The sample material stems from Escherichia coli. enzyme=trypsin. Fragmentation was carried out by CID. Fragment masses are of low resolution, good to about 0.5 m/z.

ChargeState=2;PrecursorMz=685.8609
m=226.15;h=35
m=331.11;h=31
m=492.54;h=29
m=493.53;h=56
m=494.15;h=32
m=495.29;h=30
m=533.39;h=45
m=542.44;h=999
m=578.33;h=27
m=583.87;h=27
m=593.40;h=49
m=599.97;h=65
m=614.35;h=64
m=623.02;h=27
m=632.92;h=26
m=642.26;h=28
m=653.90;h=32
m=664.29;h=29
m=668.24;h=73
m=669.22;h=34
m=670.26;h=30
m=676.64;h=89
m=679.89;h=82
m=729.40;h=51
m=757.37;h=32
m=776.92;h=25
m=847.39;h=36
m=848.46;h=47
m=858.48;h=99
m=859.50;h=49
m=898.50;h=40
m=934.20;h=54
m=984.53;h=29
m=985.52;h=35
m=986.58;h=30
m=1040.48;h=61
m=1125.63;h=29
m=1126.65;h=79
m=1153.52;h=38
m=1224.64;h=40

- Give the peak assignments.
  y3 = 331.11, y10++ = 542.44, y11++ = 599.97, y6 = 614.35, b6 = 642.26, precursor-H2O++ = 676.64, y7 = 729.40, b7 = 757.37, y8 = 858.48, y8 13C = 859.50, b10 = 1040.48, a11 = 1125.63, b11 = 1153.52, b12 = 1224.64

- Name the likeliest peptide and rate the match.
  GDDPKEDLAVLAK (very high, 99%)